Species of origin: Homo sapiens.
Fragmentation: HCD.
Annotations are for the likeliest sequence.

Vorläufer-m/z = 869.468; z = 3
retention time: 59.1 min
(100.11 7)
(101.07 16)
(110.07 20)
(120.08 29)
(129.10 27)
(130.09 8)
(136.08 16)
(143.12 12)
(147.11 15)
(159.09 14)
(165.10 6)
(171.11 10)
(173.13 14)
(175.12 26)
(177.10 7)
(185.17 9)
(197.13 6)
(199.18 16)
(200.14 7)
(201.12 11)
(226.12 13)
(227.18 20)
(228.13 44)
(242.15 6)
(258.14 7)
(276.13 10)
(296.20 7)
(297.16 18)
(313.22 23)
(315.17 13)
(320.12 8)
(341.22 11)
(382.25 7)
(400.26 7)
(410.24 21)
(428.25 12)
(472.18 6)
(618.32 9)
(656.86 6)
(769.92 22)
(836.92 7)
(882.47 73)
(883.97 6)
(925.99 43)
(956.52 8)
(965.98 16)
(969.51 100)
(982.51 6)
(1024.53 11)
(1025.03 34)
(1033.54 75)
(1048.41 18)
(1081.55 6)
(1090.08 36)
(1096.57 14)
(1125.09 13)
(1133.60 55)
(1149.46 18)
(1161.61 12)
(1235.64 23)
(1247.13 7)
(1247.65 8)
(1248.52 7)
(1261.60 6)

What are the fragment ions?
y1 +R	175.12
y8	956.52
y13^2+	769.92
y15^2+ +PQ	882.47
y16^2+ +S	925.99
y17^2+ +S	969.51
y18^2+ +Q	1033.54
y19^2+ +L	1090.08
y20^2+ +S	1133.60
b2 +IG	171.11
b3 +G	228.13
b4 +L	341.22
b5 +S	428.25
y5-NH3^2+	315.17
y18-H2O^2+	1024.53
y18-NH3^2+	1025.03
b5-H2O	410.24
a2	143.12
a3	200.14
a4	313.22
a5	400.26
internal-LS-CO	173.13
internal-PV	197.13
internal-LS	201.12
internal-PQ	226.12
internal-LQ	242.15
internal-GLS	258.14
Q immonium	101.07

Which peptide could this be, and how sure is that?
IGGLSLQSSPQPESLRPVNLTQER, probability 0.99

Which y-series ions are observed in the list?
y1, y8, y13, y15, y16, y17, y18, y19 and y20.

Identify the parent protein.
Protein transport protein Sec24B (SEC24B, O95487), residues 508 to 531.

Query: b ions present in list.
b2, b3, b4 and b5.